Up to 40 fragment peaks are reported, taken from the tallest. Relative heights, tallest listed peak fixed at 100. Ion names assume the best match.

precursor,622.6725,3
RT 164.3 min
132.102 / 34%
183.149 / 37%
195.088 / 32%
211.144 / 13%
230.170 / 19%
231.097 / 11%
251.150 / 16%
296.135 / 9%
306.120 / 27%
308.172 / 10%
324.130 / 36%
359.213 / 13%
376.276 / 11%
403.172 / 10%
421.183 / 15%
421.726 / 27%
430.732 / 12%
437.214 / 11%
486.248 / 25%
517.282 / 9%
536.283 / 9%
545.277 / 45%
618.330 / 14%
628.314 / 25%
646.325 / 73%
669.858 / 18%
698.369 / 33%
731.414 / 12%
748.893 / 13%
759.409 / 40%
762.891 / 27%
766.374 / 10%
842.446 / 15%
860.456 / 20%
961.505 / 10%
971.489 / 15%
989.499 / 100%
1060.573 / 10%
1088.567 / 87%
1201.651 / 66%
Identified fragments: 132.102 [y1], 183.149 [int. PI-28], 195.088 [int. HG], 211.144 [int. PI], 230.170 [tag ion], 231.097 [int. ET], 251.150 [int. IH], 306.120 [int. HGE-18], 308.172 [int. IHG], 324.130 [int. HGE], 359.213 [b1], 421.183 [int. HGEP], 437.214 [int. IHGE], 517.282 [a3], 545.277 [b3], 618.330 [a4], 628.314 [b4-18], 646.325 [b4], 669.858 [b10(2+)], 698.369 [b11(2+)], 731.414 [a5], 759.409 [b5], 762.891 [b12(2+)], 842.446 [b6-18], 860.456 [b6], 961.505 [a7], 971.489 [b7-18], 989.499 [b7], 1060.573 [a8], 1088.567 [b8], 1201.651 [b9]
Suggested sequence: [TMT6plex]-EGETITEVIHGEPII
Probability correct: 99%
Formula: C80[13C]4H137N18[15N]O28
Calculated mass: 1864.9985 Da
Precursor error: -1.5 ppm
Intensity explained: 88%
Backbone bonds with an ion: 12 of 14
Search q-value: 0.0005
Protein: Periostin (POSTN, Q15063)
Residues: 716-730
Species: Homo sapiens
Observed mass: 1864.996 Da
Peptide ends: one end was not made by the enzyme
Stretches of unproven order: G2-E3, P13-I14

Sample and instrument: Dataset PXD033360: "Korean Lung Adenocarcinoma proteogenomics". The origin of the sample is Homo sapiens. Sample details: material: lung tissue; clinical group: never-smoker lung adenocarcinoma without EGFR or ALK alteration; extract: tryptic peptides, high-pH reversed-phase fraction, global proteome; fraction: 10. Enzymatic digestion was performed using trypsin. Instrument = Q Exactive; fragmentation = HCD.